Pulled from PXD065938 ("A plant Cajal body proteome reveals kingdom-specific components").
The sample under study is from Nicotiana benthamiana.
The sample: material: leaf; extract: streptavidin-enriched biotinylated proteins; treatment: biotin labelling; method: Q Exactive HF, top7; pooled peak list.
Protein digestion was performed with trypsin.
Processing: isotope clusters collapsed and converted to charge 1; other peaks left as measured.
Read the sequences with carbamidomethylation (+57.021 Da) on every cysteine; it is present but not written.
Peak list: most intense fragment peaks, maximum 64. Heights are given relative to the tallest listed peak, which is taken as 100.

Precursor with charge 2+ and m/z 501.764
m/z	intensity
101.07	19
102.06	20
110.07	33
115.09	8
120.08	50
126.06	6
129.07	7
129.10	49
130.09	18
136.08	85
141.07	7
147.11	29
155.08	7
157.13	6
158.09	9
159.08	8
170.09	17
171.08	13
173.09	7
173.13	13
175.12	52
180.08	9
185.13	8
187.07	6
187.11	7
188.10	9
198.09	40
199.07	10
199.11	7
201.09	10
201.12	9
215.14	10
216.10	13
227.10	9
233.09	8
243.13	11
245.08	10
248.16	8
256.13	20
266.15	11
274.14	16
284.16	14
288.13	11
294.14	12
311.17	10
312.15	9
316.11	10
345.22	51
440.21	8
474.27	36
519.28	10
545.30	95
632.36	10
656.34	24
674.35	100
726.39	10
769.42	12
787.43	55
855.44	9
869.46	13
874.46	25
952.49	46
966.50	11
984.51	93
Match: QSIEAEGLR
Certainty: 0.99
PTMs: none
Molecular formula: C41H71N13O16
Bonds covered: 7 of 8
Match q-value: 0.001
Precursor neutral mass: 1001.513 Da
Explained peaks: a1 = 101.07, E immonium = 102.06, y1-NH3 = 158.09, internal-EG-CO = 159.08, internal-EA-CO = 173.09, internal-SI-CO = 173.13, y1 = 175.12, internal-EG = 187.07, a2 = 188.10, b2-H2O = 198.09, b2-NH3 = 199.07, internal-EA = 201.09, internal-SI = 201.12, internal-IE-CO = 215.14, b2 = 216.10, internal-IE = 243.13, b3-H2O = 311.17, b3-NH3 = 312.15, y3 = 345.22, b4-H2O = 440.21, y4 = 474.27, y5 = 545.30, y6-H2O = 656.34, y6 = 674.35, y7-H2O = 769.42, y7 = 787.43, y8 = 874.46